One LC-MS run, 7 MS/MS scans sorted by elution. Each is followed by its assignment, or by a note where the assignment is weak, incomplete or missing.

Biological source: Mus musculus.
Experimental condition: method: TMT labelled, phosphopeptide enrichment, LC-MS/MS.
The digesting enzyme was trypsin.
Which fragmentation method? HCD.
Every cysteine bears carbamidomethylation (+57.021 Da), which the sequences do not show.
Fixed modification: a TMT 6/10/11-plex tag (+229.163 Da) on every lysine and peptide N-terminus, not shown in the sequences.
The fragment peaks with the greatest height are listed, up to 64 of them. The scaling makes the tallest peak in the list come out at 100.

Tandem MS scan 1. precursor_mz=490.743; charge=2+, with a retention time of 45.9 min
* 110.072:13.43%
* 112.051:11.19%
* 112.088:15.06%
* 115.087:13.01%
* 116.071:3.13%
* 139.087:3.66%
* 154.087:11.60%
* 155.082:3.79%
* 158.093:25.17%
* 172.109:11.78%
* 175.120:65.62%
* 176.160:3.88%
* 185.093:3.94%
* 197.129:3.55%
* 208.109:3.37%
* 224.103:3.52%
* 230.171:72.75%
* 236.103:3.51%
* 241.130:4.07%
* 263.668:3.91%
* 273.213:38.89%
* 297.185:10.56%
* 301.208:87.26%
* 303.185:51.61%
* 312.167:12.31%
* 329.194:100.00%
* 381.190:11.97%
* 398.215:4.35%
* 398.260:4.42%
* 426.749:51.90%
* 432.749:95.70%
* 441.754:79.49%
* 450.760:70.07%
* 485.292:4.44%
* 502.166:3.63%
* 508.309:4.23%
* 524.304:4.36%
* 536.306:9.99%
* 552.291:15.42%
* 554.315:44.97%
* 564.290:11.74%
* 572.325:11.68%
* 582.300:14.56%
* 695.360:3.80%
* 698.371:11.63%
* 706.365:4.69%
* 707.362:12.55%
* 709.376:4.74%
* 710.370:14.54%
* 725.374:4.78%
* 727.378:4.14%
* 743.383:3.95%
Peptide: APSS(ph)PGR - 0.95
Modifications: phosphorylation on S4 | Chemical formula: C35[13C]4H67N11[15N]O15P | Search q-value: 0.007 | Source protein: Hepatic and glial cell adhesion molecule (Hepacam, Q640R3) | Taxon: Mus musculus | Measured neutral mass: 979.471 Da | Order not shown by the fragments: P5-G6
Peak annotations: y1 (175.120), y3 (329.194), b1 (301.208), b2 (398.260), b3 (485.292), y1-NH3 (158.093), y3-NH3 (312.167), y4-H3PO4 (398.215), y6-H3PO4 (582.300), b4-H3PO4 (554.315), a1 (273.213), parent-H3PO4++ (441.754), int. PG (155.082), int. PS (185.093), R-NH3 immonium (112.088), whole tag (230.171)

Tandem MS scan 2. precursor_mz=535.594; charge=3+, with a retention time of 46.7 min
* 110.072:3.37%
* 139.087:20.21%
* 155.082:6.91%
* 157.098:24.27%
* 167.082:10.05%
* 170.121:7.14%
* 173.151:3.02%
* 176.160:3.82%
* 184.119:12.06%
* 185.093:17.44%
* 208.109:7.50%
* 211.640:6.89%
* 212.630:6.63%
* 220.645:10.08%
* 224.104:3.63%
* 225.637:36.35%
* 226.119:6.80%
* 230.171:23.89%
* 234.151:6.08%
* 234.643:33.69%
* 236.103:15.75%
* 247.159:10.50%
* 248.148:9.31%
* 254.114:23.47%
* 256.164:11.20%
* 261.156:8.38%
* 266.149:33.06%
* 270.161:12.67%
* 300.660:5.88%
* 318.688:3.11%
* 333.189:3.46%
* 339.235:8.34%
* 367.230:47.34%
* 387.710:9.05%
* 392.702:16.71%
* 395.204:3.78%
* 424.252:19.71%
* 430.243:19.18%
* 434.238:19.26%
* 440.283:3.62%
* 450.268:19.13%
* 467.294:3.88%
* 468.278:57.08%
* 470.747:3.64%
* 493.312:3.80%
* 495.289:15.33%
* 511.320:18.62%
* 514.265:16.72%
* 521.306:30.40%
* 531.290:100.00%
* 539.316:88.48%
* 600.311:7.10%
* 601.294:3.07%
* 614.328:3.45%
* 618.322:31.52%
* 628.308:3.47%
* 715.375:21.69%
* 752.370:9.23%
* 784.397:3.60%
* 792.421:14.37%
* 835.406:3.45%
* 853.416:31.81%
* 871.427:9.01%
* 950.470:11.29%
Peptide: HTAPSS(ph)PSPGTRT - 0.90; alternatively HTAPS(ph)SPSPGTRT - 0.10
Modifications: phosphorylation on S6 | Chemical formula: C61[13C]4H107N19[15N]O25P | Source protein: Transforming growth factor-beta receptor-associated protein 1 (Tgfbrap1, Q3UR70) | Taxon: Mus musculus | Measured neutral mass: 1603.760 Da | Order not shown by the fragments: S5-S6, G10-T13
Peak annotations, assuming the first: y4 (434.238), y5 (531.290), y5++ (266.149), y6 (618.322), y7 (715.375), b1 (367.230), b1++ (184.119), b2 (468.278), b2++ (234.643), b3 (539.316), b3++ (270.161), b4++ (318.688), y5-NH3 (514.265), y6-H2O (600.311), y6-NH3 (601.294), y6-H2O++ (300.660), y8-H3PO4 (784.397), y8-H3PO4++ (392.702), y9-H3PO4 (871.427), b2-H2O (450.268), b2-H2O++ (225.637), b3-H2O (521.306), b3-H2O++ (261.156), b6-H3PO4 (792.421), a1 (339.235), a2 (440.283), a3 (511.320), int. PG (155.082), int. PS-CO (157.098), int. PS-H2O (167.082), int. PS (185.093), H immonium (110.072), whole tag (230.171)

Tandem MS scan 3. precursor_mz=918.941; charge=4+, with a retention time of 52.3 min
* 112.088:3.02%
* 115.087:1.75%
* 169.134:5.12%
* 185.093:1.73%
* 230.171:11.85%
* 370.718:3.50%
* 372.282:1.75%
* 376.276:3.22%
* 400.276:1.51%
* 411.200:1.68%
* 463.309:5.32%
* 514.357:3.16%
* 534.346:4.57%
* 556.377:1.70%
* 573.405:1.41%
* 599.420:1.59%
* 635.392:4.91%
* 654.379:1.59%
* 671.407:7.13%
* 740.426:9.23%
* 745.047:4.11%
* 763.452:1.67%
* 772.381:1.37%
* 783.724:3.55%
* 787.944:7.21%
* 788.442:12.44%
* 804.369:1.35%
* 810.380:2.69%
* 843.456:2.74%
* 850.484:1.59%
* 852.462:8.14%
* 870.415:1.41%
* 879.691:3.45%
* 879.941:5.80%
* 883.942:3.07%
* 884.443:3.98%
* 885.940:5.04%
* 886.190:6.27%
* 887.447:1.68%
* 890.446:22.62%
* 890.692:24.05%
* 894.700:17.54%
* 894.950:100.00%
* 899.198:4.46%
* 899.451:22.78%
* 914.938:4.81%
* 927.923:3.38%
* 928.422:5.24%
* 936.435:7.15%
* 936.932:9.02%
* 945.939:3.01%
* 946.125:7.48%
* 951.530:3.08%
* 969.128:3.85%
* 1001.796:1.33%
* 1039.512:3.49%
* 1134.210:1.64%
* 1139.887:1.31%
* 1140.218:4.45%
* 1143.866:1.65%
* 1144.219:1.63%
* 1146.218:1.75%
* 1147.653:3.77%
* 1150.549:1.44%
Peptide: GLRDS(ph)PSSSEDREEDEPSSRPVTSQTASK - 0.95
Modifications: phosphorylation on S5 | Chemical formula: C140[13C]8H245N42[15N]2O62P | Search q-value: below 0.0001 | Source protein: Torsin-1A-interacting protein 1 (Tor1aip1, Q921T2) | Taxon: Mus musculus | Measured neutral mass: 3671.735 Da | Order not shown by the fragments: G1-L2, S5-D11, R12-D15, P17-R20, P21-V22
Peak annotations: y1 (376.276), y2 (463.309), y3 (534.346), y4 (635.392), y5 (763.452), y6 (850.484), y7 (951.530), y9 (1147.653), y13++ (787.944), y14++ (852.462), y18+++ (745.047), b2 (400.276), b3 (556.377), b4 (671.407), y14-H2O++ (843.456), b4-NH3 (654.379), b5-H3PO4 (740.426), b5-H3PO4++ (370.718), b15-H3PO4++ (936.435), a2 (372.282), R-NH3 immonium (112.088), whole tag (230.171), y13++ isotope (788.442), b15-H3PO4++ isotope (936.932)

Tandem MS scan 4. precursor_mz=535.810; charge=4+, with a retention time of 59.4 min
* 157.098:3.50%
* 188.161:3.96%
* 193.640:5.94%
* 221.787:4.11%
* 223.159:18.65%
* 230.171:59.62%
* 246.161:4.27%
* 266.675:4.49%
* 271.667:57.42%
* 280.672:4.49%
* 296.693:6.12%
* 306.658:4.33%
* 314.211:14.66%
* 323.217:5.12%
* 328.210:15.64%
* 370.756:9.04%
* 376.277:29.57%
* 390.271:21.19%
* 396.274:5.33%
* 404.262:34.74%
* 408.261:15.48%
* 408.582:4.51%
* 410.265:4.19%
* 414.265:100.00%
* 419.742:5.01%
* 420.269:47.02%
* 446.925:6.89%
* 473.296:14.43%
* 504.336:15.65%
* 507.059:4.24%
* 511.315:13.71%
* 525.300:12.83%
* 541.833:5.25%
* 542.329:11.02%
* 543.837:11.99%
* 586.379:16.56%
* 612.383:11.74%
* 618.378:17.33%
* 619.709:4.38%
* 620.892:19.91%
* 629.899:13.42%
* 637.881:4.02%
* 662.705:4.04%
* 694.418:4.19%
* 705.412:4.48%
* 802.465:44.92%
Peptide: RSS(ph)IIKDPSNQK - 0.80; alternatively RS(ph)SIIKDPSNQK - 0.20
Source protein: Inactive phospholipase C-like protein 1 (Plcl1, Q3USB7) | Taxon: Mus musculus | Measured neutral mass: 2139.211 Da
Peak annotations, assuming the first: y1 (376.277), y2 (504.336), y3 (618.378), y4 (705.412), y5 (802.465), y7++ (637.881), y8++ (694.418), b1++ (193.640), b6+++ (408.582), b7+++ (446.925), b3-H3PO4 (542.329), b3-H3PO4++ (271.667), b4-H3PO4++ (328.210), b7-H3PO4++ (620.892), parent-H3PO4++++ (511.315), int. IKD (586.379), whole tag (230.171)

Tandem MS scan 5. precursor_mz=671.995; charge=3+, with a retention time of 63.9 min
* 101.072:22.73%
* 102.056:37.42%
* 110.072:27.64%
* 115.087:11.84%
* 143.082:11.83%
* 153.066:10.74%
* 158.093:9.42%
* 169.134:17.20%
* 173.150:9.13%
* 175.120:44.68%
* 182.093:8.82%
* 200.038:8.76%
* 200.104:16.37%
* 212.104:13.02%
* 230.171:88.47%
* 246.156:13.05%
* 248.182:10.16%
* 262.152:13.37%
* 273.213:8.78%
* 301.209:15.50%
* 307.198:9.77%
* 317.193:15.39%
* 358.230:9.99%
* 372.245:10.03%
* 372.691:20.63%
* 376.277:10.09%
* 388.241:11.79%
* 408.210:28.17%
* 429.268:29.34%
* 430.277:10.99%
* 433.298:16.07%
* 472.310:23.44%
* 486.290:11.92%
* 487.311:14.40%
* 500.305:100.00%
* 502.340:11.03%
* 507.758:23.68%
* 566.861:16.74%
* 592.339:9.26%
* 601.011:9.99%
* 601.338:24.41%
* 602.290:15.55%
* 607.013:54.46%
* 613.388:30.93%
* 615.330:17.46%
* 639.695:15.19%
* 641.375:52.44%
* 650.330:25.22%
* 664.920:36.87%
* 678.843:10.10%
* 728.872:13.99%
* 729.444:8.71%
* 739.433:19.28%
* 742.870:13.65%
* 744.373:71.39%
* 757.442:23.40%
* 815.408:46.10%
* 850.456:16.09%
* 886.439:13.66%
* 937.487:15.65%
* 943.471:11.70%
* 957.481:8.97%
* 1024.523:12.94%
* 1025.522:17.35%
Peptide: AAGALGSAS(ph)SGSM(ox)PNLAAR - 0.35; alternatively AAGALGSASS(ph)GSM(ox)PNLAAR - 0.30; alternatively AAGALGSASSGS(ph)M(ox)PNLAAR - 0.25
Source protein: FERM domain-containing protein 4A (Frmd4a, Q8BIE6) | Taxon: Mus musculus | Measured neutral mass: 2012.963 Da
Peak annotations, assuming the first: y1 (175.120), y2 (246.156), y3 (317.193), y4 (430.277), y6 (641.375), b1 (301.209), b2 (372.245), b3 (429.268), b4 (500.305), b5 (613.388), b7 (757.442), y1-NH3 (158.093), y16-H3PO4++ (744.373), b7-H2O (739.433), a1 (273.213), a4 (472.310), a7 (729.444), int. AGA (200.104), whole tag (230.171)

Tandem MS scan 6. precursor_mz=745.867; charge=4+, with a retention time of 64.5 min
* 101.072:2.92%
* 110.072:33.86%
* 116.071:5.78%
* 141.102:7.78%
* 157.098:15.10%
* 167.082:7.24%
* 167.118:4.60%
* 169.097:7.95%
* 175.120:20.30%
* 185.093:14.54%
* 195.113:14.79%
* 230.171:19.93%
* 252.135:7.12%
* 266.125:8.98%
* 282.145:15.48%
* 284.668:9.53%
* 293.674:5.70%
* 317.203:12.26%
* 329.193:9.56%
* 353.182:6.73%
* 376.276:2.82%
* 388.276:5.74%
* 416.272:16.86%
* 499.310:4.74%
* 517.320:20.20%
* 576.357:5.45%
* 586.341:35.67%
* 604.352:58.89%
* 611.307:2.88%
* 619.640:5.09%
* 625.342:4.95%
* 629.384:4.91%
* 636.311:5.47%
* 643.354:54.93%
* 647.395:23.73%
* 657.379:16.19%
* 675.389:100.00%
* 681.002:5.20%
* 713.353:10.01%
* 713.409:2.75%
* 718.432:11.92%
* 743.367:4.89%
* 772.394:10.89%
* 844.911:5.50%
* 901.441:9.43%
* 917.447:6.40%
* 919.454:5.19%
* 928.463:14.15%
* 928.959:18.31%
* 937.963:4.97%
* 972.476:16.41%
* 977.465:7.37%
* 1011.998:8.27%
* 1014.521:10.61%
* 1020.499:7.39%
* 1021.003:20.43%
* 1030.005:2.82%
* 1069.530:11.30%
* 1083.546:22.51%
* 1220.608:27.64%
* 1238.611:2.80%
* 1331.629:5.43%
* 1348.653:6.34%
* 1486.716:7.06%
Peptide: SVTSAAPPSPATTHQHS(ph)LEEPSNGIR - 0.99
Modifications: phosphorylation on S17 | Chemical formula: C120[13C]4H200N36[15N]O46P | Source protein: A-kinase anchor protein 5 (Akap5, D3YVF0) | Taxon: Mus musculus | Measured neutral mass: 2979.439 Da | Order not shown by the fragments: A6-S17, P21-I25
Peak annotations: y1 (175.120), y6 (643.354), y7 (772.394), y8 (901.441), y9 (1014.521), b1 (317.203), b2 (416.272), b3 (517.320), b4 (604.352), b5 (675.389), y6-H2O (625.342), y10-H3PO4 (1083.546), y11-H3PO4 (1220.608), y12-H3PO4 (1348.653), y13-H3PO4++ (743.367), y17-H3PO4++ (928.463), y19-H3PO4++ (1020.499), b3-H2O (499.310), b4-H2O (586.341), b5-H2O (657.379), a2 (388.276), a4 (576.357), a5 (647.395), int. AP-CO (141.102), int. PS-CO (157.098), int. PS-H2O (167.082), int. PP-CO (167.118), int. AP (169.097), int. PS (185.093), int. PP (195.113), int. HQ (266.125), int. PPS (282.145), int. APPS (353.182), int. PATTHQ (636.311), Q immonium (101.072), H immonium (110.072), whole tag (230.171), y17-H3PO4++ isotope (928.959)

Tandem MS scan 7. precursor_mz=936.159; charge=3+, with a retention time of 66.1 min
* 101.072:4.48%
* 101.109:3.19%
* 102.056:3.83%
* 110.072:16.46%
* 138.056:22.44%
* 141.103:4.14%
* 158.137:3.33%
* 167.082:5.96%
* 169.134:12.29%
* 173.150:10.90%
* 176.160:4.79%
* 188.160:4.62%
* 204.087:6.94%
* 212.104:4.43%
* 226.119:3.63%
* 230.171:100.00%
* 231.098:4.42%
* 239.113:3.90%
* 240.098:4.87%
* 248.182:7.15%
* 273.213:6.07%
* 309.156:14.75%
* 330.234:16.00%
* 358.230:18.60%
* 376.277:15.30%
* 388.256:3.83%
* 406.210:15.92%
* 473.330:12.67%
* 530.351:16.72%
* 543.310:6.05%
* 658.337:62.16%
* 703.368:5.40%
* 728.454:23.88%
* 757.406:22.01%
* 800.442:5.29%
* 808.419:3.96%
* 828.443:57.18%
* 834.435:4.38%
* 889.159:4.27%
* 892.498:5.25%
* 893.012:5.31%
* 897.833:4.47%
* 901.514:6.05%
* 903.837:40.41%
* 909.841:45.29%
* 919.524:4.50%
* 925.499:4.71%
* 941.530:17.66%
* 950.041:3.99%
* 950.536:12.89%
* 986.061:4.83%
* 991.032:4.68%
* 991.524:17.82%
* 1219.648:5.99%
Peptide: QGQDVAPPPNPVPQRTS(ph)PTGPK - 0.70; alternatively QGQDVAPPPNPVPQRT(ph)SPTGPK - 0.15
Source protein: Microtubule-associated protein RP/EB family member 3 (Mapre3, D3Z6G3) | Taxon: Mus musculus | Measured neutral mass: 2805.455 Da
Peak annotations, assuming the first: y1 (376.277), y2 (473.330), y3 (530.351), y5 (728.454), b1 (358.230), b3 (543.310), b4 (658.337), b5 (757.406), b6 (828.443), b7 (925.499), y15-H3PO4++ (892.498), b17-H3PO4++ (991.032), a1 (330.234), int. PPN (309.156), int. PPPN (406.210), Q immonium (101.072), whole tag (230.171)